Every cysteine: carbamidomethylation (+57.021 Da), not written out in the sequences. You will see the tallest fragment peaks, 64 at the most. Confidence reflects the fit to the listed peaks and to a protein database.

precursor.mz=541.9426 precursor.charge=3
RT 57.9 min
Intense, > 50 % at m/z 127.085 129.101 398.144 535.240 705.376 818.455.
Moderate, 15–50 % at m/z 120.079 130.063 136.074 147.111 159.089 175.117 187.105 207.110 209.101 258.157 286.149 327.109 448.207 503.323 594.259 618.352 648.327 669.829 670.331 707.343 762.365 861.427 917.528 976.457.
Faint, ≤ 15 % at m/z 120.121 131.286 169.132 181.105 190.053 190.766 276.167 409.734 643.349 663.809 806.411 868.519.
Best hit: VWSFKDVNLSSGER, 99%
Theoretical neutral mass: 1622.8053 Da; Mass error: +0.4 ppm; Matched intensity: 31%; Backbone bonds with an ion: 8 of 13; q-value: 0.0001; Order not shown by the fragments: V1-W2, S3-K5, S11-E13
Interpreted peaks: 120.079 = immonium F | 159.089 = immonium W | 175.117 = y1 | 258.157 = a2 | 286.149 = y2-H2O | 448.207 = y4 | 535.240 = y5 | 648.327 = y6 | 669.829 = y12(2+) | 670.331 = y12(2+) M+1 | 762.365 = y7 | 861.427 = y8 | 976.457 = y9

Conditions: The material is from Arabidopsis thaliana. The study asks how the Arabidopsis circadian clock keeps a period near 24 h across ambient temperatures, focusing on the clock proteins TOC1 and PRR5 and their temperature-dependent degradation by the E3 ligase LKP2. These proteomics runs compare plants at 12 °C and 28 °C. Enzyme used for proteolysis: trypsin. Fragment spectra were generated by HCD and measured on Orbitrap Exploris 480.